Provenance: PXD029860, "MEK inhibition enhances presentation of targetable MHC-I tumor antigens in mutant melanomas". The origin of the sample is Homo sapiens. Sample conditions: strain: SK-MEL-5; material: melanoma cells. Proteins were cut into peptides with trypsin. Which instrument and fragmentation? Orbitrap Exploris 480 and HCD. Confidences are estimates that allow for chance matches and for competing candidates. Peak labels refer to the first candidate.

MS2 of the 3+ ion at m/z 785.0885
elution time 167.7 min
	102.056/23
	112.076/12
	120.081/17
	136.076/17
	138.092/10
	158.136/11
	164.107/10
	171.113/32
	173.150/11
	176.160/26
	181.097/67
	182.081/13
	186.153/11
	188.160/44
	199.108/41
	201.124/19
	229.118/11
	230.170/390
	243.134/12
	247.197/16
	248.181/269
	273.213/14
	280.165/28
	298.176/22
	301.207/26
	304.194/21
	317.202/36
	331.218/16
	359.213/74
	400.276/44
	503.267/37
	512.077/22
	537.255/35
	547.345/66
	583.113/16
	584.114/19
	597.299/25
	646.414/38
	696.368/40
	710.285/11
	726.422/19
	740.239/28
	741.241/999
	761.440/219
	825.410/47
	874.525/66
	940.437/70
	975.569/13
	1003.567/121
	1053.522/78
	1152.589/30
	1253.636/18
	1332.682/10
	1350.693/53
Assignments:
- 102.056: imm E
- 120.081: imm F
- 136.076: imm Y
- 182.081: y1
- 230.170: cleaved tag
- 273.213: a1
- 280.165: internal PTV-H2O
- 298.176: internal PTV
- 301.207: b1
- 400.276: b2
- 547.345: b3
- 597.299: y5
- 646.414: b4
- 696.368: y6
- 761.440: b5
- 825.410: y7
- 874.525: b6
- 940.437: y8
- 975.569: a7
- 1003.567: b7
- 1053.522: y9
- 1152.589: y10
- 1253.636: y11
- 1332.682: y12-H2O
- 1350.693: y12
Top hit: [TMT6plex]-AVFVDLEPTVIDEVRTGTY [very strong]
Formula: C104[13C]4H170N23[15N]O34
Precursor mass error: +0.9 ppm
Share of listed intensity explained: 43%
Cleavages seen: 15 of 18
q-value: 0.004
Measured neutral mass: 2352.244 Da
Cleavage: one end was not made by the enzyme
Residues whose order the peaks leave open: R15-T18